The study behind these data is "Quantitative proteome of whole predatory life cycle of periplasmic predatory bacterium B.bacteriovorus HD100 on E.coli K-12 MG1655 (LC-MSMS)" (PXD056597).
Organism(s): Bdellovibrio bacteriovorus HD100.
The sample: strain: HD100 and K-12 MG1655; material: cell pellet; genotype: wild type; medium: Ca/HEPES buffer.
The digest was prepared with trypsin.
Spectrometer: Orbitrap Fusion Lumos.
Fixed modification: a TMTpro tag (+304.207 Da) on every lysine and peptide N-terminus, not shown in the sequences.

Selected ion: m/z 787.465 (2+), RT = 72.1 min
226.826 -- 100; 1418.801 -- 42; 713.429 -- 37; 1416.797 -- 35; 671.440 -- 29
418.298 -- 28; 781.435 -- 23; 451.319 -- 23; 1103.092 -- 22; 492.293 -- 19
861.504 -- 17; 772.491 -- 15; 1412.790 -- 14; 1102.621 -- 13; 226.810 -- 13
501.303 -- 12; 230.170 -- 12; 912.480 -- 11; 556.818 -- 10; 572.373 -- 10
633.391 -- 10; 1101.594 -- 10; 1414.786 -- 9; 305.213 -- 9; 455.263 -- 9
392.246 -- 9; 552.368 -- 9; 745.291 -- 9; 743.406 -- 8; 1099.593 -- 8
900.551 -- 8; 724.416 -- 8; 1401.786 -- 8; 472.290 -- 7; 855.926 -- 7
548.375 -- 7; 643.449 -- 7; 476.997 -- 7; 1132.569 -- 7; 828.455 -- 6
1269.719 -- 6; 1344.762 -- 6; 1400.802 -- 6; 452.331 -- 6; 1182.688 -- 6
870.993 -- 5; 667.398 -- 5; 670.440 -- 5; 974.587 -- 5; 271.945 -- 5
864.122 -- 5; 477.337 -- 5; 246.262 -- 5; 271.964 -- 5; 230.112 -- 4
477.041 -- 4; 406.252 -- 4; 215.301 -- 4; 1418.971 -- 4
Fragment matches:
- 305.213: whole tag
- 392.246: b1
- 455.263: y4-NH3
- 472.290: y4
- 477.337: a2
- 633.391: b3
- 713.429: y6
- 828.455: y7
- 861.504: b5
- 974.587: b6
- 1182.688: y10
- 1269.719: b9-NH3
Best hit: SLQLDIQPSLR (prob. 99%)
PTMs: only the fixed ones
Matched intensity: 17%
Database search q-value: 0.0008
Species: Bdellovibrio bacteriovorus